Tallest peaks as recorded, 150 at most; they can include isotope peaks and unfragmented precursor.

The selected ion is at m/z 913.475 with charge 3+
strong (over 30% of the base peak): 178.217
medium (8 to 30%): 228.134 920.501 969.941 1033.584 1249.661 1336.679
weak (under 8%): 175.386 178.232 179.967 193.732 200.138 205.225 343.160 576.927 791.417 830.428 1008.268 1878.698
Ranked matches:
1) NLDFQK[+114.0429]TVQLTSSELESTLETLK | fairly high, 90%
PTMs: a diglycine remnant of ubiquitin on K6 | Intensity explained: 29% | Bond coverage: 6 of 22 | Protein: Leucine-rich PPR motif-containing protein, mitochondrial (LRPPRC, P42704) | Taxon: Homo sapiens | Residues the ladder does not order: N1-L2, F4-T11, S13-E14, E16-K23
Peaks accounted for:
- a(2), 200.138
- b(2), 228.134
- b(3), 343.160
- y(8), 920.501
- y(9), 1033.584
- y(11), 1249.661
- y(12), 1336.679

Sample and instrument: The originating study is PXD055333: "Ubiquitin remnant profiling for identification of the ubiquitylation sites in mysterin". Species sampled: Homo sapiens. The sample: strain: HEK293T; material: cells; genotype: mysterin RING finger mutant (H4014N) overexpression; extract: K-ε-GG ubiquitin remnant peptide enrichment. Protease used: trypsin. MS2 spectra: HCD, acquired on Orbitrap Fusion Lumos.